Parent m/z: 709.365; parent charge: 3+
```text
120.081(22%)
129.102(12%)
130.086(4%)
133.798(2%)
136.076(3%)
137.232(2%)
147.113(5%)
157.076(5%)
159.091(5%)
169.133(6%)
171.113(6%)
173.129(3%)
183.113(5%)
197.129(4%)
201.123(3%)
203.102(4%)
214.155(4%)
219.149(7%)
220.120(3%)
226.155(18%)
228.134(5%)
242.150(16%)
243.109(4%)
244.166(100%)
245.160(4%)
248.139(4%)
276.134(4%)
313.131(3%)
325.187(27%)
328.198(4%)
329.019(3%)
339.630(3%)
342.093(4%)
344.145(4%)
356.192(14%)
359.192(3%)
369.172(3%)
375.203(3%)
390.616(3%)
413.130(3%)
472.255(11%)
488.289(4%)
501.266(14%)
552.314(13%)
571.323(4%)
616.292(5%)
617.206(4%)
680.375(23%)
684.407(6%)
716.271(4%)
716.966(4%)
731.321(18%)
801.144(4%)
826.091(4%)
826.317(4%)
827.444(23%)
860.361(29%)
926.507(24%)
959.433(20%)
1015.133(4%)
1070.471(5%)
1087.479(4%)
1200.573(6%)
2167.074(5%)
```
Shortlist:
  LGGQPVQFVLQVEDDAADPK, firm
Modified residues: none; Chemical formula: C94H148N24O32; Calculated mass: 2125.0691 Da; Intensity explained: 82%; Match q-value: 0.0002; Protein match: Branched chain amino acid ABC transporter substrate-binding protein (THSYN_19440, A0A2K8UBE9); Location: 65-84; Protein's organism: Candidatus Thiodictyon
Peak assignments:
m/z 147.113: y1
m/z 244.166: y2
m/z 359.192: y3
m/z 501.266: y5
m/z 616.292: y6
m/z 731.321: y7
m/z 860.361: y8
m/z 959.433: y9
m/z 1200.573: y11
m/z 171.113: b2
m/z 228.134: b3
m/z 356.192: b4
m/z 552.314: b6
m/z 680.375: b7
m/z 827.444: b8
m/z 926.507: b9
m/z 129.102: y1-H2O
m/z 130.086: y1-NH3
m/z 226.155: y2-H2O
m/z 1070.471: y10-NH3
m/z 328.198: a4
m/z 169.133: int PV-CO
m/z 197.129: int PV
m/z 214.155: int LQ-CO
m/z 242.150: int LQ
m/z 243.109: int GGQ
m/z 248.139: int QF-CO
m/z 276.134: int QF
m/z 325.187: int QPV
m/z 344.145: int VED
m/z 375.203: int VQF
m/z 472.255: int PVQF
m/z 488.289: int QFVL
m/z 571.323: int PVQFV
m/z 684.407: int PVQFVL
m/z 120.081: Imm-F

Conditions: The biological material was derived from Candidatus Thiodictyon syntrophicum str. Cad16. The sample: strain: Cad16T; genome: GCA_002813775.1; material: cells from in situ dialysis bag culture; medium: autotrophic Pfennig's medium II; setting: Lake Cadagno chemocline, in situ. The sample was digested using trypsin. The instrument in this experiment was Q Exactive; ions were fragmented by HCD.